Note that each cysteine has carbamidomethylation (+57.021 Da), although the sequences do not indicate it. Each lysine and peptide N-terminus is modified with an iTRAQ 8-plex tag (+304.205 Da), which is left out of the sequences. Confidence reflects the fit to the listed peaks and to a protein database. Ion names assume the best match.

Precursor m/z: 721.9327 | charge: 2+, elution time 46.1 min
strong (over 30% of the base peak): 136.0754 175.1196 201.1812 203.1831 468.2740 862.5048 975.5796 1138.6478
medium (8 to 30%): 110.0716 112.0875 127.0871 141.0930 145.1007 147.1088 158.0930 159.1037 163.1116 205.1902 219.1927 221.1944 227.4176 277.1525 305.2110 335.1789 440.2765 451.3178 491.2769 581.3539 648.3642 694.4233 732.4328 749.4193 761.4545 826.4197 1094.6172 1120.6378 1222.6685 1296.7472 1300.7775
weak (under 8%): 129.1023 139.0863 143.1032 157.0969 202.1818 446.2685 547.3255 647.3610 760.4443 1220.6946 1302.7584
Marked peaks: 112.0875 imm R-NH3; 136.0754 imm Y; 158.0930 y(1)-NH3+; 175.1196 y(1)+; 305.2110 tag ion; 440.2765 a(1)+; 446.2685 y(4)+; 468.2740 b(1)+; 547.3255 y(5)+; 581.3539 b(2)+; 648.3642 y(6)+; 749.4193 y(7)+; 862.5048 y(8)+; 975.5796 y(9)+
Peptide candidates:
1. YLLTTTLSAR	90%
Elemental formula: C58[13C]7H111N16[15N]O19
Error: +4.2 ppm
Bond coverage: 7 of 9
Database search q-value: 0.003
Observed mass: 1441.851 Da

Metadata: Species: Capra hircus. The sample: strain: Anhui white goat; material: ovary; itraq mix: prepubertal and pubertal ovaries. Cleavage enzyme: trypsin. Spectra were acquired on Q Exactive HF.